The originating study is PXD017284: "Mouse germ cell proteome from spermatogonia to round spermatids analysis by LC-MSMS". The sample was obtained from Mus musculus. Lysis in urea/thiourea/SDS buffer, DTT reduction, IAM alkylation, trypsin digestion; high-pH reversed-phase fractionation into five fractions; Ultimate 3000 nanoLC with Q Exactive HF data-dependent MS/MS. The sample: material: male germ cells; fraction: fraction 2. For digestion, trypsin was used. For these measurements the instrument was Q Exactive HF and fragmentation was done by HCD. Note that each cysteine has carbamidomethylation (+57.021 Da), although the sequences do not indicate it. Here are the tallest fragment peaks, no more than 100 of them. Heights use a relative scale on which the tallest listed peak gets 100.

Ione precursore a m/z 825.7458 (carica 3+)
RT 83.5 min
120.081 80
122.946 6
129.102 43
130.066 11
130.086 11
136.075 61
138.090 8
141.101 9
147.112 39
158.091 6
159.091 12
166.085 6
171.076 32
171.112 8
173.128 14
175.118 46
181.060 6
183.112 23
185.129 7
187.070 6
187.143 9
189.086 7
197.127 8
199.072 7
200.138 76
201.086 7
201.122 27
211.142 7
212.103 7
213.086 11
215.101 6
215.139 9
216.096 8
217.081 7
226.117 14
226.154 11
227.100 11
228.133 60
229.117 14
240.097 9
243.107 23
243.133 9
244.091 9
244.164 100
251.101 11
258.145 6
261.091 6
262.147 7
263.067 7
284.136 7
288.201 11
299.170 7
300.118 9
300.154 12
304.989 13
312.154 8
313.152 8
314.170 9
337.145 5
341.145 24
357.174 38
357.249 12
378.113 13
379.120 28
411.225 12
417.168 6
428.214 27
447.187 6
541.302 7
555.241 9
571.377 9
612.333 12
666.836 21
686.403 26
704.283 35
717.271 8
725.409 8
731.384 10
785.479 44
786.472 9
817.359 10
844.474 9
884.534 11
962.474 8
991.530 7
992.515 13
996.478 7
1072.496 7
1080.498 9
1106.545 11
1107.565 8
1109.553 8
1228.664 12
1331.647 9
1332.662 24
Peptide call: NLEALALDMM(+15.99)ESEQVVDLTLPK
Confidence: tentative
Alternative assignments: NLEALALDM(+15.99)MESEQVVDLTLPK (tentative)
The peaks do not settle the modification site.
Source protein: X-ray repair cross-complementing protein 6 (Xrcc6, P23475) | Protein positions: 487-508 | Species: Mus musculus | Observed mass: 2474.216 Da
Identified fragments, assuming the first: {"y1-H2O": 129.10, "y1-NH3": 130.09, "y1": 147.11, "a2": 200.14, "y2-H2O": 226.15, "b2": 228.13, "y2": 244.16, "internal-ALD": 300.15, "internal-LEA": 314.17, "b3": 357.17, "y3": 357.25, "b4": 428.21, "b5": 541.30, "y5": 571.38, "b6": 612.33, "y6": 686.40, "b7": 725.41, "y7": 785.48, "y8": 884.53, "y11": 1228.66}